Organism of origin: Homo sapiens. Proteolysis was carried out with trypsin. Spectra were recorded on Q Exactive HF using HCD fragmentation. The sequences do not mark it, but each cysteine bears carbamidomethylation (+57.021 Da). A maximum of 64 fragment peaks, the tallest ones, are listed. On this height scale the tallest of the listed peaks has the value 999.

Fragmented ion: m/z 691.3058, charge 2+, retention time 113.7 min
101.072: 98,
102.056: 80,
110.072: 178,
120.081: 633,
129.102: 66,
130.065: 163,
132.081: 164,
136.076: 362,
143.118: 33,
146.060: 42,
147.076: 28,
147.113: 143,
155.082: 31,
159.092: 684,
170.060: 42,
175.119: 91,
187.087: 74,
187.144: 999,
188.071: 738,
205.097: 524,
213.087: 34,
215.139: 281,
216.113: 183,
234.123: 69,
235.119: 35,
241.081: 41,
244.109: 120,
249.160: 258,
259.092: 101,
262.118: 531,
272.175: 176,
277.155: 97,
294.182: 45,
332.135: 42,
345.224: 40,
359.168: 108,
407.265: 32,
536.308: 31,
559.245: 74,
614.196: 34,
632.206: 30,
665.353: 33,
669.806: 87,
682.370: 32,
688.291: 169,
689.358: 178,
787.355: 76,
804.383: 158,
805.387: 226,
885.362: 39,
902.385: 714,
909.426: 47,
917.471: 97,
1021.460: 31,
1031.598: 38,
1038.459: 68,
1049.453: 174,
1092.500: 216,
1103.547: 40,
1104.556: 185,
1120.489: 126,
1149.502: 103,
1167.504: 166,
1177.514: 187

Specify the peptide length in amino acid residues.
12 residues in total.

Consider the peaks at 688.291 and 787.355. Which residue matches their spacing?
Gap of 99.064 observed, consistent with residue mass 99.068 for valine (V).

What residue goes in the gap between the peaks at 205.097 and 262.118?
Peak-to-peak difference 57.021; matches glycine (G), residue mass 57.021.

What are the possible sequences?
RSDAEEVDFAGW - confident

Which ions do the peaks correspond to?
* 102.056 = E immonium
* 120.081 = F immonium
* 159.092 = W immonium
* 187.087 = y1-18
* 205.097 = y1
* 244.109 = y2-18
* 262.118 = y2
* 359.168 = b3
* 559.245 = b5
* 688.291 = b6
* 787.355 = b7
* 885.362 = b8-17
* 902.385 = b8
* 1021.460 = a9
* 1049.453 = b9
* 1092.500 = a10
* 1120.489 = b10
* 1177.514 = b11

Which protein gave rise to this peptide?
Dual specificity mitogen-activated protein kinase kinase 1 (MAP2K1, Q02750), residues 363 to 374.

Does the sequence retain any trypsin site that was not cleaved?
Cleavage was missed after R1, for a total of 1.